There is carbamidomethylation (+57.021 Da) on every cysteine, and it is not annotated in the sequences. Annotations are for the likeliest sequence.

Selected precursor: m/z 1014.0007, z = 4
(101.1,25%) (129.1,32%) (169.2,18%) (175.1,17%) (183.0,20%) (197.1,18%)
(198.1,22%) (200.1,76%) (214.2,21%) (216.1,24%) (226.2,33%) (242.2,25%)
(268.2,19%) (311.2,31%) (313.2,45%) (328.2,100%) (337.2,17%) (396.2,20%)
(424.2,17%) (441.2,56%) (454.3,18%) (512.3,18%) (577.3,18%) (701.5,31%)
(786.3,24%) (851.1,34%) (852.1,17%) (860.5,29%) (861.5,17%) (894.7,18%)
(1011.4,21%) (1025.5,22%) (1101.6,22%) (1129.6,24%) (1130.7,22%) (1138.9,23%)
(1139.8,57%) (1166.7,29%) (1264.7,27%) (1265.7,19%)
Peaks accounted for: 175.1 is y1 +R | 860.5 is y6 | 1101.6 is y8 +QI | 1264.7 is y9 +Y | 701.5 is y10²⁺ +H | 851.1 is y13²⁺ +NGK | 1138.9 is y18²⁺ | 1025.5 is y26³⁺ | 1129.6 is y29³⁺ +PQS | 200.1 is b2 +AQ | 328.2 is b3 +Q | 441.2 is b4 +I | 183.0 is b2-NH3 | 311.2 is b3-NH3 | 424.2 is b4-NH3 | 512.3 is a5 | 861.5 is y6 isotope | 1265.7 is y9 isotope
Candidate: AQQIVQPQSPVAVSQSKPGCFDNGKHYQINQQWER - 90%
Monoisotopic mass: 4051.9711 Da
Precursor error: +0.6 ppm
Explained intensity: 52%
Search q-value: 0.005
Protein's organism: Mus musculus
Neutral mass: 4051.974 Da
Stretches of unproven order: A1-Q2, V5-Q6, P7-S9, P10-K17, P18-D22, N23-K25, Q28-I29, N30-E34

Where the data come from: The sample analysed here came from Mus musculus. The peptides result from digestion with trypsin. Fragment masses are of low resolution, good to about 0.5 m/z.